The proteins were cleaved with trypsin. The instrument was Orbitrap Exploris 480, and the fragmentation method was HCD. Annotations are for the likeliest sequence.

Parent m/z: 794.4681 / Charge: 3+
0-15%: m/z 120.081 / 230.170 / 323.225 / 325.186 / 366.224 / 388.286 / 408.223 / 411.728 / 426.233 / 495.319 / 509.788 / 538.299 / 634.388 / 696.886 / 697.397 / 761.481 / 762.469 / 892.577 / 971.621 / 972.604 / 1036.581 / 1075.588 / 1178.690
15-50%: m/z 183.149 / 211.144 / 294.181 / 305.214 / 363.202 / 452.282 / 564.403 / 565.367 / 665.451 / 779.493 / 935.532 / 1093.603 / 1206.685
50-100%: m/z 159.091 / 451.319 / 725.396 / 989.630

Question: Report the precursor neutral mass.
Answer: The m/z less the proton mass (1.00728), all multiplied by 3, is 2380.382 Da.

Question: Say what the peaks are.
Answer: 451.319 (y1+ +K(tmtpro)), 564.403 (y2+ +L), 665.451 (y3+ +T), 779.493 (y4+ +N), 892.577 (y5+ +I), 989.630 (y6+ +P), 495.319 (y6++), 452.282 (b1+ +(tmtpro)-F), 565.367 (b2+ +I), 725.396 (b3+ +C(cam)), 935.532 (b5+ +PL), 1036.581 (b6+ +T), 1093.603 (b7+ +G), 1206.685 (b8+ +L), 761.481 (y4-H2O+), 762.469 (y4-NH3+), 971.621 (y6-H2O+), 972.604 (y6-NH3+), 1075.588 (b7-H2O+), 697.397 (a3+), 1178.690 (a8+), 183.149 (int(PL-CO)), 211.144 (int(PL)), 325.186 (int(PIN)), 426.233 (int(PINT)), 120.081 (imm F), 159.091 (imm W), 305.214 (cleaved tag)

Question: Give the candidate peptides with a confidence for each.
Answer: (tmtpro)-FIC(cam)PLTGLWPINTLK(tmtpro)
Confidence in the match: 0.99

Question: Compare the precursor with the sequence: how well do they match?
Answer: The m/z should be 794.4685 in theory, so the error is -0.6 ppm.

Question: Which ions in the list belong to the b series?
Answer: b1, b2, b3, b5, b6, b7 and b8.

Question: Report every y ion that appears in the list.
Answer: y1, y2, y3, y4, y5 and y6.